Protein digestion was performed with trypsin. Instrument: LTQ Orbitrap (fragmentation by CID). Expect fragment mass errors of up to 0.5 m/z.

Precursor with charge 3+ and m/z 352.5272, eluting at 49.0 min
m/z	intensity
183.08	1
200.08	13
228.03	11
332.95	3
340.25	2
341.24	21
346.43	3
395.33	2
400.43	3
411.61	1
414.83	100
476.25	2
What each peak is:
m/z 200.08: a2
m/z 228.03: b2 or b4(2+)
m/z 400.43: y3
m/z 414.83: y7(2+)
Best hit: NIPEAMKPR
Est. probability: 85%
Chemical formula: C45H78N14O13S
Calculated monoisotopic mass: 1054.5593 Da
Precursor error: +0.4 ppm
Backbone bonds with an ion: 2 of 8
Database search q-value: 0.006
Precursor neutral mass: 1054.560 Da
Order taken from the database: N1-I2, P3-M6, K7-R9